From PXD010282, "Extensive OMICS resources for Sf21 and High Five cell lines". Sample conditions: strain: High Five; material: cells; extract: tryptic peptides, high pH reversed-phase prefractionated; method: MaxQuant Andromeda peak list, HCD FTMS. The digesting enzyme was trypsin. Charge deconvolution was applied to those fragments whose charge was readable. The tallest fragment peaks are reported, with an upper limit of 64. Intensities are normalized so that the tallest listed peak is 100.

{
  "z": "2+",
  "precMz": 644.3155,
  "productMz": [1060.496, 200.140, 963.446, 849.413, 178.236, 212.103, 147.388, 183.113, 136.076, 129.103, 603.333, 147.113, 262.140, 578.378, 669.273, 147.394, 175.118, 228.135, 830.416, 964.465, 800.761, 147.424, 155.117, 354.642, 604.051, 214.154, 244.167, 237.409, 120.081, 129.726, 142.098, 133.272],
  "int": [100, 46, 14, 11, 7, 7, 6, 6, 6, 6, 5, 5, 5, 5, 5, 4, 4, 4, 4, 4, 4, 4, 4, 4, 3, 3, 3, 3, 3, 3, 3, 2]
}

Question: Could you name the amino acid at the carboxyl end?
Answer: K, lysine.

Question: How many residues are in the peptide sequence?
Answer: 11 residues in total.

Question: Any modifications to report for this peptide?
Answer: Nope.

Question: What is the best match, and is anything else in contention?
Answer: NLPNMDIDLDK
How sure: 99%
Other possibilities: none close

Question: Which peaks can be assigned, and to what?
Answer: 147.113 [y1+]; 262.140 [y2+]; 603.333 [y5+]; 849.413 [y7+]; 963.446 [y8+]; 1060.496 [y9+]; 228.135 [b2+]; 129.103 [y1-H2O+]; 200.140 [a2+]; 212.103 [PN internal]